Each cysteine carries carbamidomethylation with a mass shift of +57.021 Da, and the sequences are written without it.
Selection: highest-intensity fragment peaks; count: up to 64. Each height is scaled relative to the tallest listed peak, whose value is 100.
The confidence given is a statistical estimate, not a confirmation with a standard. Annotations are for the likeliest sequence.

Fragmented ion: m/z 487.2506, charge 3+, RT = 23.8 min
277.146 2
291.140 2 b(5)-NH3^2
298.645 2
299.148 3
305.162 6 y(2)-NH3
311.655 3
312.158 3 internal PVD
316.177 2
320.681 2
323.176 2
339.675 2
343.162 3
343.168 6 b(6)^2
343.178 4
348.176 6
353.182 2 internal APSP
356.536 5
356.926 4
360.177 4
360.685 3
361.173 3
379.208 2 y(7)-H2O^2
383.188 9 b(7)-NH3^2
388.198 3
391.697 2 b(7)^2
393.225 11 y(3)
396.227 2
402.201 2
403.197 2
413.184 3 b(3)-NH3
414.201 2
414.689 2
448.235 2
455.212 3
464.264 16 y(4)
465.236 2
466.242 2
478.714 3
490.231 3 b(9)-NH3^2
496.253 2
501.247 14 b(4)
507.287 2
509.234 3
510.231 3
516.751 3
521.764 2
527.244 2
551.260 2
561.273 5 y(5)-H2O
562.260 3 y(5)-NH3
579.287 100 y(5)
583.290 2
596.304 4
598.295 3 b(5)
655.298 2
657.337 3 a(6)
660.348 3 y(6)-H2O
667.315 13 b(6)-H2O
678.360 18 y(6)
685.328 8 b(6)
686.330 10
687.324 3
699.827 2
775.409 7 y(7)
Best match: WKDAPSPVDAAFR
Estimated confidence: 0.99
Chemical formula: C67H98N18O19 | Calculated monoisotopic mass: 1458.7256 Da | Precursor error: +3.0 ppm | Intensity explained: 67% | Backbone bonds with an ion: 7 of 12 | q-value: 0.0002 | Observed mass: 1458.730 Da | Stretches of unproven order: W1-A4, A11-R13

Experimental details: The sample was sourced from Ovis aries. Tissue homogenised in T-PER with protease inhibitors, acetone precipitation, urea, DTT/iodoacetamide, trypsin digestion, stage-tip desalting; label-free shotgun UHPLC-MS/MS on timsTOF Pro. Proteins were proteolysed with trypsin. These spectra were measured on timsTOF Pro.